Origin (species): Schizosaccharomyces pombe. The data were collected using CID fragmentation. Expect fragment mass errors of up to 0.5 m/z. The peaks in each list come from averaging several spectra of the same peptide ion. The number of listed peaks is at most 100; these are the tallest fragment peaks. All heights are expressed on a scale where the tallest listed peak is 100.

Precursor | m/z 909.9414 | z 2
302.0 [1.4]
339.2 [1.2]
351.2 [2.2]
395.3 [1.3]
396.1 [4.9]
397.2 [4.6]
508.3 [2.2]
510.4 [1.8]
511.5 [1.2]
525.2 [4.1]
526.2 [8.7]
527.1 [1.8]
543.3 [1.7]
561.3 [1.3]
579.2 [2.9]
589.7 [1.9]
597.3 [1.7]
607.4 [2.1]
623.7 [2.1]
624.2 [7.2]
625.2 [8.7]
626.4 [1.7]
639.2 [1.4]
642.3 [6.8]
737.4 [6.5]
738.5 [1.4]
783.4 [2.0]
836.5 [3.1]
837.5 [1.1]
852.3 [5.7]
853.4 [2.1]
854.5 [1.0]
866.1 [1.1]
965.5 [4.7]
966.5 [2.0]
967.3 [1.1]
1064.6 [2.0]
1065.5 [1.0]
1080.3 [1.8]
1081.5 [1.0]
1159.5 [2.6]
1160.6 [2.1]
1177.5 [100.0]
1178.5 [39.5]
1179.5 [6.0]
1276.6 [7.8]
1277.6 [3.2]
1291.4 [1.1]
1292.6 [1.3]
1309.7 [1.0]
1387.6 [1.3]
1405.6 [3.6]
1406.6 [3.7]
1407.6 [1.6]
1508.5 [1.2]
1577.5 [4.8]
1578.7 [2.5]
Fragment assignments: 737.4: y6, 852.3: y7, 965.5: y8, 1177.5: y10, 1276.6: y11, 1405.6: y12, 642.3: b6, 1159.5: y10-H2O, 396.1: b4-H2O, 525.2: b5-H2O, 526.2: b5-NH3, 624.2: b6-H2O, 625.2: b6-NH3, 1406.6: b13-H2O, 527.1: b5-NH3 isotope, 738.5: y6 isotope, 853.4: y7 isotope, 966.5: y8 isotope, 1160.6: y10-H2O isotope, 1178.5: y10 isotope, 1277.6: y11 isotope
Top candidate: QLGDEVPDLDNLDTFK
Confidence: 99%
Next best: nothing close
Elemental formula: C79H123N19O30; Matched intensity: 77%; Taxon: Schizosaccharomyces pombe; Residues whose order the peaks leave open: Q1-D4, P7-D8, N11-K16